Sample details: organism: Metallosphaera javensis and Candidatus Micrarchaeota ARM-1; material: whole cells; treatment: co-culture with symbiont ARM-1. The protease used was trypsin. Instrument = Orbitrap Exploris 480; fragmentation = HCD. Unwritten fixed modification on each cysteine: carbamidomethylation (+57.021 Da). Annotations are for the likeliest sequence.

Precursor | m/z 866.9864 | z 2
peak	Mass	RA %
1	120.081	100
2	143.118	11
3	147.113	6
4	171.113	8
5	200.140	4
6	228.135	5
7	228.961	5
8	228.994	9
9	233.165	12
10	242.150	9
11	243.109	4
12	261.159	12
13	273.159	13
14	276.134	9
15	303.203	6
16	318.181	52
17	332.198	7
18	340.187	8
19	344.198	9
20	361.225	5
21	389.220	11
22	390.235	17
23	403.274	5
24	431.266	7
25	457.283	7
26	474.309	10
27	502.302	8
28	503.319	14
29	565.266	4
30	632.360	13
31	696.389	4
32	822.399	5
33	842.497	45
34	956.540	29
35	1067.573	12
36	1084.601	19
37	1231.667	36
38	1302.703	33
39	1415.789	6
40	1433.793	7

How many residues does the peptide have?
It contains 16 residues.

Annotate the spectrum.
imm. F at 120.081, a2 at 143.118, y1 at 147.113, b2 at 171.113, internal LF-28 at 233.165, internal QN at 243.109, internal LF at 261.159, internal FQ at 276.134, y3 at 303.203, b3 at 318.181, internal FLA at 332.198, internal PIE at 340.187, y4 at 390.235, a4 at 403.274, b4 at 431.266, a5 at 474.309, b5 at 502.302, y5 at 503.319, y6 at 632.360, y8 at 842.497, y9 at 956.540, y10-17 at 1067.573, y10 at 1084.601, y11 at 1231.667, y12 at 1302.703, y13 at 1415.789

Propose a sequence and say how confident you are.
GLFLAFQNPIEISGVK 99%